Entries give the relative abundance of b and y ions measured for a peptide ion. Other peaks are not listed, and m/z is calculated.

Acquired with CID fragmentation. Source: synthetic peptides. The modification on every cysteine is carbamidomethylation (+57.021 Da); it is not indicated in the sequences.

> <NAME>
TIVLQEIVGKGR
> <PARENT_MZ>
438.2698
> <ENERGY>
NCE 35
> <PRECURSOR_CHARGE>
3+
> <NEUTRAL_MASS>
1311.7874
mz;I;ion
215.139;10;b2
314.207;2;b3
500.301;12;y9++
549.835;100;y10++

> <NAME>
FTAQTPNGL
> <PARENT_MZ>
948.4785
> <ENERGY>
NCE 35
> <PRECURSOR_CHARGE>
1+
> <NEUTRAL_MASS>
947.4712
mz;I;ion
400.219;100;y4
448.219;4;b4
501.267;62;y5
549.267;59;b5
629.325;16;y6
646.320;1;b6
700.362;26;y7
760.362;11;b7
801.410;2;y8
817.384;16;b8

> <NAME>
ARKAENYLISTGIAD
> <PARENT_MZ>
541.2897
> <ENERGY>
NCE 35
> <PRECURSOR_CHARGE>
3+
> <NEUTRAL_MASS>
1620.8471
mz;I;ion
205.082;16;y2
473.759;34;b8++
476.235;3;y5
530.301;21;b9++
563.267;10;y6
573.817;5;b10++
624.341;3;b11++
652.852;19;b12++
676.351;2;y7
709.394;100;b13++
744.912;85;b14++

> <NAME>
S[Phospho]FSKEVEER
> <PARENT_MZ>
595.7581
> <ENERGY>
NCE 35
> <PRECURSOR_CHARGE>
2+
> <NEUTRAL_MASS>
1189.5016
mz;I;ion
175.119;5;y1
304.162;100;y2
315.074;5;b2
395.209;8;y6++
402.106;4;b3
433.204;18;y3
438.725;33;y7++
508.702;7;b8++
512.259;55;y8++
530.201;2;b4
532.273;28;y4
659.244;6;b5
661.315;37;y5
758.312;3;b6
789.410;60;y6
876.442;7;y7
887.355;22;b7
1016.397;3;b8

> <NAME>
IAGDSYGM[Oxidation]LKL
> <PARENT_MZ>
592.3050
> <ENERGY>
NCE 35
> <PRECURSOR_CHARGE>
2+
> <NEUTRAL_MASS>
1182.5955
mz;I;ion
185.128;11;b2
242.150;8;b3
260.197;10;y2
357.177;12;b4
370.704;1;y6++
373.281;6;y3
414.220;2;y7++
444.209;5;b5
471.734;1;y8++
500.244;6;y9++
520.316;5;y4
526.758;41;b10++
535.763;23;y10++
577.338;24;y5
607.272;7;b6
664.294;2;b7
740.401;20;y6
811.329;10;b8
827.433;29;y7
924.413;38;b9
942.460;7;y8
999.482;100;y9
1052.508;5;b10
1070.519;24;y10

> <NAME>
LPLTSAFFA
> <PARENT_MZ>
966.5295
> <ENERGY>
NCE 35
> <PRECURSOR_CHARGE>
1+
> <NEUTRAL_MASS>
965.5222
mz;I;ion
324.228;2;b3
425.276;9;b4
512.308;7;b5
583.345;24;b6
643.309;9;y6
730.413;81;b7
853.445;12;y8
877.482;100;b8

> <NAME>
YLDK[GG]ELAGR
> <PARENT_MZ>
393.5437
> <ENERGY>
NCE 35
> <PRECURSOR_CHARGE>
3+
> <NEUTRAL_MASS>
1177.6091
mz;I;ion
277.155;26;b2
303.178;100;y3
317.663;6;b4++
382.185;6;b5++
394.225;2;y6++
416.262;59;y4
438.727;63;b6++
451.738;83;y7++
474.245;14;b7++
502.756;3;b8++
508.280;16;y8++
545.304;7;y5
634.320;3;b4
763.362;14;b5
876.446;1;b6

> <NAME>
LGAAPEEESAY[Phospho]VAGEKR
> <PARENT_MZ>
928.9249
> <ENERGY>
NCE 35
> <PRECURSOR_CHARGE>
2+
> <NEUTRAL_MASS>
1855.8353
mz;I;ion
303.214;5;y2
313.187;2;b4
432.257;1;y3
489.278;9;y4
539.282;2;b6
560.315;12;y5
659.383;14;y6
668.325;3;b7
724.309;35;y12++
772.835;100;y13++
797.368;5;b8
808.354;28;y14++
843.872;20;y15++
872.383;8;y16++
884.400;3;b9
902.413;13;y7
955.437;2;b10
973.450;10;y8
1060.482;27;y9
1189.525;10;y10
1198.466;5;b11
1297.535;5;b12
1318.568;8;y11
1368.572;5;b13
1447.610;4;y12
1544.663;27;y13
1554.636;5;b15
1682.731;3;b16